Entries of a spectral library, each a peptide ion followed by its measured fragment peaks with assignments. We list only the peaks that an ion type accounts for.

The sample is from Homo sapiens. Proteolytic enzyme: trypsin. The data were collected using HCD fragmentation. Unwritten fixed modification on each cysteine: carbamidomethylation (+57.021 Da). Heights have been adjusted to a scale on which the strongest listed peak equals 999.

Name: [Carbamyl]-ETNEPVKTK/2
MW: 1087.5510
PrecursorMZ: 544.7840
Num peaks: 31
129.102 583 y1-H2O+
130.086 137 y1-NH3+
145.061 255 a1+
147.113 168 y1+
169.134 153 int(PV-CO)
173.056 591 b1+
197.129 117 int(PV)
216.098 206 int(TN)
226.082 102 int(NE-H2O)
228.171 71 int(VK)
230.150 105 y2-H2O+
244.093 136 int(NE)
248.160 299 y2+
256.093 106 b2-H2O+
274.104 91 b2+
325.223 271 int(PVK)
327.130 102 int(TNE-H2O)
345.140 173 int(TNE)
358.245 87 y3-H2O+
376.255 320 y3+
426.271 96 int(PVKT)
458.758 79 y8++
475.323 84 y4+
554.365 101 y5-H2O+
572.376 999 y5+
683.408 199 y6-H2O+
701.420 143 y6+
798.439 79 y7-NH3+
815.462 205 y7+
899.488 70 y8-NH3+
916.509 219 y8+
Estimated confidence: secure

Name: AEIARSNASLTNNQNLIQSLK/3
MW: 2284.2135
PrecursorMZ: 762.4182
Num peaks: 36
102.056 212 immonium E
129.103 385 y1-H2O+
130.087 347 y1-NH3+
147.114 738 y1+
173.093 415 a2+
173.129 253 int(SL-CO)
201.088 456 b2+
201.125 237 int(SL)
216.100 184 int(TN)
260.199 244 y2+
347.231 834 y3+
441.726 258 b9-H2O++
457.282 184 y4-H2O+
458.262 317 y4-NH3+
475.290 778 y4+
588.377 622 y5+
701.465 354 y6+
727.360 210 b14-NH3++
742.387 230 b7+
756.739 294 p-NH3+++
785.431 198 a8+
813.423 573 b8+
815.504 796 y7+
849.431 187 b16++
882.448 422 b9-H2O+
900.457 999 b9+
943.562 285 y8+
985.551 297 a10+
1013.542 750 b10+
1057.599 332 y9+
1114.589 334 b11+
1154.634 207 y10-NH3+
1171.651 397 y10+
1228.642 200 b12+
1255.671 217 y11-NH3+
1272.692 237 y11+
Estimated confidence: secure

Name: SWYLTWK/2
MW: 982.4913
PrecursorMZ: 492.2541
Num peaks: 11
129.103 776 y1-H2O+
130.086 101 y1-NH3+
136.076 63 immonium Y
147.113 205 y1+
159.092 175 immonium W
246.124 999 a2+
274.119 470 b2+
333.193 646 y2+
434.241 372 y3+
547.326 161 y4+
710.389 798 y5+
Estimated confidence: secure